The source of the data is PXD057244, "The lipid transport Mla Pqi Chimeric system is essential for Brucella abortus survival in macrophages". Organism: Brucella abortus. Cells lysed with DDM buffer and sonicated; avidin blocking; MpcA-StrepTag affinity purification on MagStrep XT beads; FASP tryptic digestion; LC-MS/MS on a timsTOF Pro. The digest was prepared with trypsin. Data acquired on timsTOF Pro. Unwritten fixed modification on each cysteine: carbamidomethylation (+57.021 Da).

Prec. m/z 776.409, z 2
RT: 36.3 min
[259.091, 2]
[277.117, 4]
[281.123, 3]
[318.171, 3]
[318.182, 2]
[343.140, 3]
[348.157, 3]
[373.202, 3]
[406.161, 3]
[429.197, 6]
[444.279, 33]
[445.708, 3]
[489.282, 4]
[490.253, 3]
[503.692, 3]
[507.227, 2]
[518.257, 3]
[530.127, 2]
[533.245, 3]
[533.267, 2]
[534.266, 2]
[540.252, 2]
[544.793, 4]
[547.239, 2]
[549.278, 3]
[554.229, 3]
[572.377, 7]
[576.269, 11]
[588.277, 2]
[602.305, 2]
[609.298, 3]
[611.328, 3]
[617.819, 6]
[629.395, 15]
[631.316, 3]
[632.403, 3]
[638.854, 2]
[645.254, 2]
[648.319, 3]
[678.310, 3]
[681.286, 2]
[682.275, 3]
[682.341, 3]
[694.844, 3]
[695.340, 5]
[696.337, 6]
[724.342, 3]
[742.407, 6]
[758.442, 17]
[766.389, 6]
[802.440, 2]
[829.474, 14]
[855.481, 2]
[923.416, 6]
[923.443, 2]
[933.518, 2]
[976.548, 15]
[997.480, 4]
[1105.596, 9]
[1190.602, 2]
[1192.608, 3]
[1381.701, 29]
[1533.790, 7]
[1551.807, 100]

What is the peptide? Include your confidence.
GIFEEFAEGKPVTK [secure]

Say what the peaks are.
259.091 is internal EE, 277.117 is internal FE, 318.182 is b3+, 348.157 is internal EFA, 406.161 is internal FEE, 444.279 is y4+, 544.793 is y10-NH3++, 572.377 is y5+, 576.269 is b5+, 617.819 is y11++, 629.395 is y6+, 682.341 is y12-H2O++, 694.844 is b13-NH3++, 695.340 is b13-NH3++ 13C, 758.442 is y7+, 829.474 is y8+, 923.416 is b8+, 976.548 is y9+, 1105.596 is y10+, 1381.701 is y12+, 1551.807 is parent+

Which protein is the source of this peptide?
Aspartate--tRNA(Asp/Asn) ligase (aspS, Q57DZ8), residues 259 to 272.